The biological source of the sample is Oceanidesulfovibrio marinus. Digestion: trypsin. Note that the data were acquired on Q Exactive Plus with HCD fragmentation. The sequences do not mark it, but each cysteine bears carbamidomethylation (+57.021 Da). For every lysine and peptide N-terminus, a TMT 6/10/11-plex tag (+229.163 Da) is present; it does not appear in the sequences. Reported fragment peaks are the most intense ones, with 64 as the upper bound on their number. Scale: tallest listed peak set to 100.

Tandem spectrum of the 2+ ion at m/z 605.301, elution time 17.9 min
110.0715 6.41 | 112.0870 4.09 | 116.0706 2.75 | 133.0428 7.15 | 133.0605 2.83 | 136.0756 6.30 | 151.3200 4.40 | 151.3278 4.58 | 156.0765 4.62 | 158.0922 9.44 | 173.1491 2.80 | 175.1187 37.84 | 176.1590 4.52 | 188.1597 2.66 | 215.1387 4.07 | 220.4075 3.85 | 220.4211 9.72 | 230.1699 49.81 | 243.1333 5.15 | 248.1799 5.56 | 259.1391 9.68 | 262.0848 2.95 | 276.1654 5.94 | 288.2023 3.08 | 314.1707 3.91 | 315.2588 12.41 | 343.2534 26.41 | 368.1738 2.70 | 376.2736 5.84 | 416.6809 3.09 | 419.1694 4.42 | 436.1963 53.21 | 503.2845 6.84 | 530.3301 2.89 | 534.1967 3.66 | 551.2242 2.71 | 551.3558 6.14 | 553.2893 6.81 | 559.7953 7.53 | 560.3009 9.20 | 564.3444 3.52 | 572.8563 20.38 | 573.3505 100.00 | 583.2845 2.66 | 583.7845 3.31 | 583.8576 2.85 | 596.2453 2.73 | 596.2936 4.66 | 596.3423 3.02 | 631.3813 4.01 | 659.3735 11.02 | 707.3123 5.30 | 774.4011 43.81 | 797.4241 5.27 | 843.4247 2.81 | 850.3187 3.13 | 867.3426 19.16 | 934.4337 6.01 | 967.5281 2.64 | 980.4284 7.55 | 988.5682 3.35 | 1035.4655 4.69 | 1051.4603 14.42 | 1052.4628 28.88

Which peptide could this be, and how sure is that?
ICGVDCTR (99%)

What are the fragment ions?
175.1187 is y(1) +R, 276.1654 is y(2) +T, 436.1963 is y(3) +C, 551.2242 is y(4) +D, 707.3123 is y(6) +GV, 867.3426 is y(7) +C, 343.2534 is b(1) +I, 503.2845 is b(2) +C, 560.3009 is b(3) +G, 659.3735 is b(4) +V, 774.4011 is b(5) +D, 934.4337 is b(6) +C, 158.0922 is y(1)-NH3, 259.1391 is y(2)-NH3, 419.1694 is y(3)-NH3, 534.1967 is y(4)-NH3, 850.3187 is y(7)-NH3, 315.2588 is a(1), 631.3813 is a(4), 596.2936 is precursor-H2O^2+, 262.0848 is int. CT, 112.0870 is immonium R-NH3, 133.0428 is immonium C(cam), 230.1699 is intact tag

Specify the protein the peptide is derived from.
ABC transporter ATP-binding protein (DQK91_07955, A0A6P1ZH68), residues 64 to 71.

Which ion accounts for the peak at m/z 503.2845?
m/z 503.2845 corresponds to b(2), i.e. the first 2 residues (IC), charge 1+.

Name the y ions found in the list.
y1, y2, y3, y4, y6 and y7.